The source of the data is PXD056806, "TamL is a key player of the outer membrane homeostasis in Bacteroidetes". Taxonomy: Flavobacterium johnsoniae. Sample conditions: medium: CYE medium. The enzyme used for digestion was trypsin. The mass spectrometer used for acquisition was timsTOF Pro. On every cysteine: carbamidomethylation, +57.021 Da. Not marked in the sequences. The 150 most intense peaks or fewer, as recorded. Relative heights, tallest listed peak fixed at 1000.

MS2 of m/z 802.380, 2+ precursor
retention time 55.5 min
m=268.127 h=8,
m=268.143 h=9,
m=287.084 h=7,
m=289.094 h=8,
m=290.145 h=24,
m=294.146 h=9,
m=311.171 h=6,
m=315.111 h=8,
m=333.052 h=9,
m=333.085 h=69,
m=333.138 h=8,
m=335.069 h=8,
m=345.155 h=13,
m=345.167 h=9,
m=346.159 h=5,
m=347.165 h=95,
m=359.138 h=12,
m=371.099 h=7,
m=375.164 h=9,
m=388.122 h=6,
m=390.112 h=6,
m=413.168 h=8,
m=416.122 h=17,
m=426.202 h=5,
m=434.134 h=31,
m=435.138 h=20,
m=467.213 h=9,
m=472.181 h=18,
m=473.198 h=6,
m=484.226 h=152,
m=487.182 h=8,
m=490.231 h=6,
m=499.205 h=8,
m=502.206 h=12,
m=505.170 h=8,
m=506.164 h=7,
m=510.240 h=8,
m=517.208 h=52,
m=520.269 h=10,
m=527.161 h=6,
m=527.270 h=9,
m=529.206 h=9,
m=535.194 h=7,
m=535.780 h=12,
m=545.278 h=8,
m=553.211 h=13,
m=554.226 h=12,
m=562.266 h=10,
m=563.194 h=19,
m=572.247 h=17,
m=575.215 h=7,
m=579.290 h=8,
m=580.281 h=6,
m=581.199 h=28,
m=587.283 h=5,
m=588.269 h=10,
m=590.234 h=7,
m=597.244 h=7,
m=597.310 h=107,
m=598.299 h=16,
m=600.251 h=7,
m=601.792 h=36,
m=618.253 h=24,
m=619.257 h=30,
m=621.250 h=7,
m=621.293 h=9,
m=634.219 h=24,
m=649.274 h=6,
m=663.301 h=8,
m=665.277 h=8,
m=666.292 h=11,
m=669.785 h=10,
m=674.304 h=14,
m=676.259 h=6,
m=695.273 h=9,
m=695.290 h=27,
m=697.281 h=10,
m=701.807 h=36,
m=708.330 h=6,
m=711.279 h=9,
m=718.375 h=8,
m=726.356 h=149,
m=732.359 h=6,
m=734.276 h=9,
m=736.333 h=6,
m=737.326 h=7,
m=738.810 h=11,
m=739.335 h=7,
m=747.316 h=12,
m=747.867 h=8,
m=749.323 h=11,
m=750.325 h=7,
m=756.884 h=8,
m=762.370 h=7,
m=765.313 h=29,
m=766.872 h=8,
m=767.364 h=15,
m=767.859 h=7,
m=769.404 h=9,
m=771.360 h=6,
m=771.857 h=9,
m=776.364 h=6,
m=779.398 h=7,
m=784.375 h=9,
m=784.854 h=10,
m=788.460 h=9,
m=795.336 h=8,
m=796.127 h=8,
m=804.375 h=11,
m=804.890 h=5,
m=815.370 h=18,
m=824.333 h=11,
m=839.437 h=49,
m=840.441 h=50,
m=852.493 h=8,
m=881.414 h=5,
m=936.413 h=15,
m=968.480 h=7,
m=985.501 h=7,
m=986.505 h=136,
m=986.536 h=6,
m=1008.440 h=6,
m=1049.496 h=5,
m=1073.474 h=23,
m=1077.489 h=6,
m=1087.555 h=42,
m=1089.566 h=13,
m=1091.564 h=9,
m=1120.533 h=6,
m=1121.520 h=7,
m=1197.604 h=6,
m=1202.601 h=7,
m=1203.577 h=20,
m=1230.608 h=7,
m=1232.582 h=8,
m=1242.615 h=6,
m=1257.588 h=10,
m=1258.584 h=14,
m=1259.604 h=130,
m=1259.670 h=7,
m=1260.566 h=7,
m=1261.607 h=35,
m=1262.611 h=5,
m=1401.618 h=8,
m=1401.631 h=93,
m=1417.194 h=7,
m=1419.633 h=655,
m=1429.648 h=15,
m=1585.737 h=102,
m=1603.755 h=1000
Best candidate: AICGDTFLELHGDR
Certainty: 0.99
PTMs: only the fixed ones
Explained intensity: 71%
Bond coverage: 13 of 13
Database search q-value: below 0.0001
Protein's organism: Flavobacterium johnsoniae
Neutral mass: 1602.745 Da
Order not shown by the fragments: none
Identified fragments: 290.145 = y2+; 333.085 = int(CGD); 345.155 = b3+; 346.159 = b3+ 13C; 347.165 = y3+; 434.134 = int(CGDT); 484.226 = y4+; 517.208 = b5+; 580.281 = y5-NH3+; 597.310 = y5+; 600.251 = b6-H2O+; 601.792 = y10++; 618.253 = b6+; 621.293 = y11-H2O++; 701.807 = y12-NH3++; 726.356 = y6+; 737.326 = a7+; 747.316 = b7-H2O+; 765.313 = b7+; 766.872 = y13++; 839.437 = y7+; 840.441 = y7+ 13C; 968.480 = y8-H2O+; 986.505 = y8+; 1087.555 = y9+; 1120.533 = b10+; 1257.588 = b11+; 1258.584 = b11+ 13C; 1259.604 = y11+; 1401.631 = y12-H2O+; 1419.633 = y12+; 1429.648 = b13+; 1603.755 = precursor+